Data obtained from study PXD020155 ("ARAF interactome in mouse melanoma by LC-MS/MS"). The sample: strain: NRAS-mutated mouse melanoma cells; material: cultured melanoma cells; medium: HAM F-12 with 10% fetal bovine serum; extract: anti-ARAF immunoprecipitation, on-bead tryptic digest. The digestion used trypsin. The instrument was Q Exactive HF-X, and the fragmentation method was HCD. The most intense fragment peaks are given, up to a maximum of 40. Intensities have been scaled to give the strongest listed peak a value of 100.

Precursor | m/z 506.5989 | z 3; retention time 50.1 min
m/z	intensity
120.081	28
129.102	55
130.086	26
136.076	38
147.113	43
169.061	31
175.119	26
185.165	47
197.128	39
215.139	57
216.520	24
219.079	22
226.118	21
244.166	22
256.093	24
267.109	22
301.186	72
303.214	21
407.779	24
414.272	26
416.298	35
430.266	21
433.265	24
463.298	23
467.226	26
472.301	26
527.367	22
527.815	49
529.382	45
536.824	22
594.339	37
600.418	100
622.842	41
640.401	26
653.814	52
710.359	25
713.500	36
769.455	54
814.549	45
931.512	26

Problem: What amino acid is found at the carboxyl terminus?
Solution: Arginine (R).

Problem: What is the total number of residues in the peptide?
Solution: Residue count: 14.

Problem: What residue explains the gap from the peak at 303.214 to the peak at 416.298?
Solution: Observed difference: 113.084. Matching residue: leucine or isoleucine (L/I). Residue mass: 113.084.

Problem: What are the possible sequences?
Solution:
- EGSGDEETLALLKR | 0.99

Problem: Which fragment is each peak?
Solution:
169.061	b2-H2O
175.119	y1
197.128	int. TL-H2O
215.139	int. TL
256.093	b3-H2O
303.214	y2
407.779	y7++
416.298	y3
463.298	y8-H2O++
472.301	y8++
527.815	y9-H2O++
529.382	y4
536.824	y9++
594.339	y10++
600.418	y5
622.842	y11++
713.500	y6
814.549	y7

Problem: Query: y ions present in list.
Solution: y1, y2, y3, y4, y5, y6, y7, y8, y9, y10 and y11.